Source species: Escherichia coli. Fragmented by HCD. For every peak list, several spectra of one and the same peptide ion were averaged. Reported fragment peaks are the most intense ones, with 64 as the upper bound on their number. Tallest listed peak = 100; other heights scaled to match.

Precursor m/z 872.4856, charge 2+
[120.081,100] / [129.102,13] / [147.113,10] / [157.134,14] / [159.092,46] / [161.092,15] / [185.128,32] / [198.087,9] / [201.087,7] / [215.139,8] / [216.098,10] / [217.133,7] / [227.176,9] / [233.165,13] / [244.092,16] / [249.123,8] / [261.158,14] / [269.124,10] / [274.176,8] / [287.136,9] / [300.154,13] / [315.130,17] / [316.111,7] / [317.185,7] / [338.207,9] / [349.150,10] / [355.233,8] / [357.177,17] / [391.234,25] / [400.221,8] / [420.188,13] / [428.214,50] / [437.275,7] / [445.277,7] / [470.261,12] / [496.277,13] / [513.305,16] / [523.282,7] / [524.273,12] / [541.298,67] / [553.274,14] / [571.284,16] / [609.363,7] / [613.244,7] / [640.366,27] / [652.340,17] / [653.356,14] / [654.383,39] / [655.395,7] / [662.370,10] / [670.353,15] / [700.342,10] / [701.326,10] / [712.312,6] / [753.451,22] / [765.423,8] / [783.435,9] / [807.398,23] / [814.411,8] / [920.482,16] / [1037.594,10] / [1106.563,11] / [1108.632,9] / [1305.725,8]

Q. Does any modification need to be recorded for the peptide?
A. No reportable modification.

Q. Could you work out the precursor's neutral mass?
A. Applying (m/z − 1.00728) × 2 yields 1742.957 Da.

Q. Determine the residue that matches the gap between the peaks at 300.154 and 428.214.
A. The gap amounts to 128.060; the matching residue is glutamine (Q) at residue mass 128.059.

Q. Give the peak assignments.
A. 161.09 [y2 +AA] | 274.18 [y3 +I] | 185.13 [b2 +IA] | 300.15 [b3 +D] | 428.21 [b4 +Q] | 541.30 [b5 +L] | 654.38 [b6 +I] | 753.45 [b7 +V] | 1037.59 [b11] | 1108.63 [b12 +A] | 523.28 [b5-H2O] | 524.27 [b5-NH3] | 1305.73 [b14-H2O] | 157.13 [a2] | 400.22 [a4] | 513.31 [a5] | 198.09 [internal NT-H2O] | 216.10 [internal NT] | 227.18 [internal LI] | 233.17 [internal FI-CO] | 244.09 [internal DQ] | 249.12 [internal TF] | 261.16 [internal FI] | 269.12 [internal ANT-H2O] | 287.14 [internal ANT] | 315.13 [internal ADQ] | 355.23 [internal QLI] | 357.18 [internal DQL] | 470.26 [internal DQLI] | 120.08 [F immonium] | 655.40 [b6 M+1]

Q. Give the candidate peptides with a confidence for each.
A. IADQLIVGGGIANTFIAA
Posterior probability: 99%

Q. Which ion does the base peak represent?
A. Identity of m/z 120.081: F immonium - the immonium ion of phenylalanine.

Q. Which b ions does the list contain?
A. b2, b3, b4, b5, b6, b7, b11 and b12.